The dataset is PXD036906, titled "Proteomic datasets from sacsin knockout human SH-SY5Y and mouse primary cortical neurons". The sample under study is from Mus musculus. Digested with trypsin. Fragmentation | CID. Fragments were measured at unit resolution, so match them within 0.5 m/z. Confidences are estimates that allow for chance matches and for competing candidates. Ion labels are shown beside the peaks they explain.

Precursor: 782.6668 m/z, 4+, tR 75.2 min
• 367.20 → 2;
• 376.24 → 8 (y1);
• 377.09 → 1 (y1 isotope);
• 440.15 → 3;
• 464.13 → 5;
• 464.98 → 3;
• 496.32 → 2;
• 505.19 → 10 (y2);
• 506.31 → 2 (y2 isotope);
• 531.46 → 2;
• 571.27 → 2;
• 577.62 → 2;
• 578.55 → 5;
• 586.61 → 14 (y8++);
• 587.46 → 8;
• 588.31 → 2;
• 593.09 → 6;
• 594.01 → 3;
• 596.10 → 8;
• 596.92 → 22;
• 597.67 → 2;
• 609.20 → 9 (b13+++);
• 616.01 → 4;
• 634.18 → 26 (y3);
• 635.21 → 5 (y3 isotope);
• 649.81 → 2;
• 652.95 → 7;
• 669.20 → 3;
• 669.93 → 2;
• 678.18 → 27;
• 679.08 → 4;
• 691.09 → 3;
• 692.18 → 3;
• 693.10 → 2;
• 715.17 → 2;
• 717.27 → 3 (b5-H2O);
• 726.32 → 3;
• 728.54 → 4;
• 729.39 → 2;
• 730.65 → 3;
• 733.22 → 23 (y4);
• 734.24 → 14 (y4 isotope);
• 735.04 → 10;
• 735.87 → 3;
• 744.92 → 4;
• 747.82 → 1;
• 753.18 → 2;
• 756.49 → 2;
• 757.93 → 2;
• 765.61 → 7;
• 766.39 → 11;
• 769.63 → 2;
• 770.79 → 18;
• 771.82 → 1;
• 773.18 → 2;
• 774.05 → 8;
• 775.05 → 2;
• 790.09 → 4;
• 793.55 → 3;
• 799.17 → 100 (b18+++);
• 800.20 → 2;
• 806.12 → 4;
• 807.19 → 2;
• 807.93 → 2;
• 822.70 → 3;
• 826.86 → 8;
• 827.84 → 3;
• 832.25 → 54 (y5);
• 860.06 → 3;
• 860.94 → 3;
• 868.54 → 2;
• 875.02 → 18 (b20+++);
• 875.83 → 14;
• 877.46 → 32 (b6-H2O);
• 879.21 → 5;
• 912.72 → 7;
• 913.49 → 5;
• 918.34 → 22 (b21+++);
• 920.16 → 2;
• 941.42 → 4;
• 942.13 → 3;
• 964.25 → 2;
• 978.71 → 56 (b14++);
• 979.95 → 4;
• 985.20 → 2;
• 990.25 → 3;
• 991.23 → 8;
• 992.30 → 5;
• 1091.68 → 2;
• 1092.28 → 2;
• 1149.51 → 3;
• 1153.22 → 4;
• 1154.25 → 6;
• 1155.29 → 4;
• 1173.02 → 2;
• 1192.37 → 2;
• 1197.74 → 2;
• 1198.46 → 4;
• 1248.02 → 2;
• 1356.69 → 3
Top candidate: [TMT6plex]-LLAAHC[Carbamidomethyl]FIQHQYLMPENVVEEK[TMT6plex] - high
Precursor error: -0.6 ppm | Matched intensity: 52% | Cleavages seen: 7 of 21 | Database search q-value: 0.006 | Source protein: Nuclear receptor-binding protein 2 (Nrbp2, Q91V36) | Position in protein: 312-333 | Species: Mus musculus | Measured neutral mass: 3126.638 Da | Stretches of unproven order: L1-L13, P15-N17